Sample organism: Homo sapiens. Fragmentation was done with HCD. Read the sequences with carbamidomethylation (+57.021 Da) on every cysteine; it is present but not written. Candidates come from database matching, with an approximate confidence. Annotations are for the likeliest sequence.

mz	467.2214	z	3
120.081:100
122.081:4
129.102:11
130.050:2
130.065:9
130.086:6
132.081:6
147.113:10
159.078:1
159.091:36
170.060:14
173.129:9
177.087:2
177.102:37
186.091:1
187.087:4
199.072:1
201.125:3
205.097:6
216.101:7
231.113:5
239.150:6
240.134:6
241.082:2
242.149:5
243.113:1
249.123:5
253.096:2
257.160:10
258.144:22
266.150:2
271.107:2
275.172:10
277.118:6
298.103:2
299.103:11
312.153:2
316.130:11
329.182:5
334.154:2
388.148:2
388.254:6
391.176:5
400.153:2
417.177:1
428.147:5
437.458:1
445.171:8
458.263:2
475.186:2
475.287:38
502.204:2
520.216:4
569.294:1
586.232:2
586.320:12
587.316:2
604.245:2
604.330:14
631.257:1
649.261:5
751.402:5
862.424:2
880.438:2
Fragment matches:
imm(F) 120.081
y1-18 129.102
y1-17 130.086
y1 147.113
imm(W) 159.091
internal SL-28 173.129
a2 177.102
b2-18 187.087
internal SL 201.125
b2 205.097
internal LQ 242.149
internal EF-28 249.123
y2-18 257.160
y2-17 258.144
y2 275.172
internal EF 277.118
internal WE 316.130
internal SLQ 329.182
internal FW 334.154
y3 388.254
b3 391.176
internal WEE 445.171
y4-17 458.263
y4 475.287
b4-18 502.204
b4 520.216
y5-18 586.320
y5 604.330
b5-18 631.257
b5 649.261
y6 751.402
y7-18 862.424
y7 880.438
Ranked matches:
1. GFWEEFESLQK: 99%
PTMs: none | Theoretical neutral mass: 1398.6456 Da | Mass error: -2.3 ppm | From protein: Tyrosine-protein phosphatase non-receptor type 6 (PTPN6, P29350) | Residues: 243-253 | Measured neutral mass: 1398.642 Da